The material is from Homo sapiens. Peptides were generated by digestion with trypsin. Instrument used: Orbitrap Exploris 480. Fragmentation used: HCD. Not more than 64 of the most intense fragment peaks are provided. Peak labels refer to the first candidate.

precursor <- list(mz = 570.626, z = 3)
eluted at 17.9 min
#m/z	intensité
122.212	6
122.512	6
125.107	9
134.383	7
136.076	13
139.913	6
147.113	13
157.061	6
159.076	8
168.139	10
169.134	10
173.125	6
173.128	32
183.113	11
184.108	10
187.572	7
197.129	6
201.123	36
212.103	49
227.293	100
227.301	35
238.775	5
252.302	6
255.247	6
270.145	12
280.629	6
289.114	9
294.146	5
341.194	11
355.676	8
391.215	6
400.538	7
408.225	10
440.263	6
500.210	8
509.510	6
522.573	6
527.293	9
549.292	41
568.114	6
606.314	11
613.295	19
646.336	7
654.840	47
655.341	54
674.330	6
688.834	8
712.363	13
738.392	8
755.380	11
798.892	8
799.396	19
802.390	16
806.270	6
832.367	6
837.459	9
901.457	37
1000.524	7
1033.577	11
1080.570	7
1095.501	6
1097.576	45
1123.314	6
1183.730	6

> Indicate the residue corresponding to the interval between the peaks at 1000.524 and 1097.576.
Here the gap is 97.052, a match for proline (P) with its residue mass of 97.053.

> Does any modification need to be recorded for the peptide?
Yes, it is modified: oxidation on M11.

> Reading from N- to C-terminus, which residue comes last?
Lysine [K].

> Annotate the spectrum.
147.11 y1 +K; 341.19 y3 +GH; 440.26 y4 +V; 527.29 y5 +S; 674.33 y6 +M[Oxidation]; 802.39 y7 +Q; 901.46 y8 +V; 1000.52 y9 +V; 1097.58 y10 +P; 549.29 y10++; 606.31 y11++ +N; 654.84 y12++ +P; 755.38 y14++ +SN; 798.89 y15++ +S; 201.12 b2 +IS; 613.30 b6; 738.39 y7-CH4SO; 837.46 y8-CH4SO; 1033.58 y10-CH4SO; 183.11 b2-H2O; 270.15 b3-H2O; 173.13 a2; 169.13 internal PV-CO; 184.11 internal NP-CO; 197.13 internal PV; 212.10 internal NP; 289.11 internal SSN; 408.23 internal PNPV; 655.34 y12++ 13C

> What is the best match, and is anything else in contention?
ISSNPNPVVQM[Oxidation]SVGHK (prob. 99%)